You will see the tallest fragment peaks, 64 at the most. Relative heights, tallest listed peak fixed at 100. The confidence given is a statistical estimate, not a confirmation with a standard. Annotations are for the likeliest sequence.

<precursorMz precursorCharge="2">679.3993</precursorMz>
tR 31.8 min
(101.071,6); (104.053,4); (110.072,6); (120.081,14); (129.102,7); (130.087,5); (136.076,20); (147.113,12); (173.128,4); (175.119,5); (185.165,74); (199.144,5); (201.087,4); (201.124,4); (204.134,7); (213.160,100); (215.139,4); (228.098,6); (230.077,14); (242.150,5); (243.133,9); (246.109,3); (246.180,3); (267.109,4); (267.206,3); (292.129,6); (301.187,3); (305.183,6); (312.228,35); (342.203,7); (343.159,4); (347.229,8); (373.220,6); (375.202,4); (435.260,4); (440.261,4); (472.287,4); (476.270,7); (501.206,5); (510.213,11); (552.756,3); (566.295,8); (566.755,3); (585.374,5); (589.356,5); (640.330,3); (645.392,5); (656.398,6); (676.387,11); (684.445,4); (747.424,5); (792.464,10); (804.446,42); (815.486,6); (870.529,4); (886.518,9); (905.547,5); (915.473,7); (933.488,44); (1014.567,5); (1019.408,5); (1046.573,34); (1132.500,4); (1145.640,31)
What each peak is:
ion	m/z
y1-H2O	129.102
y1-NH3	130.087
y1	147.113
int SL-CO	173.128
a2	185.165
int VV	199.144
int SL	201.124
b2	213.160
int LE-CO	215.139
int LE	243.133
y2	246.180
b3	312.228
int VLE	342.203
y3	347.229
y4	476.270
y5	589.356
y6	676.387
y7	747.424
y8	804.446
y9-H2O	915.473
y9	933.488
y10	1046.573
y11	1145.640
Interpretation: IVVLEGASLETVK (confidence 99%)
Modified residues: none | Calculated monoisotopic mass: 1356.7864 Da | Precursor mass error: -1.8 ppm | Explained intensity: 65% | Bonds covered: 11 of 12 | Taxon: Homo sapiens | Measured neutral mass: 1356.784 Da

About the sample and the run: Sample species: Homo sapiens. The sample: run type: fraction series; strain: Hep3B; material: cells; health: hepatocellular carcinoma; method: Q Exactive, data-dependent LC-MS/MS; fraction: fraction 7. Peptides were fragmented with HCD.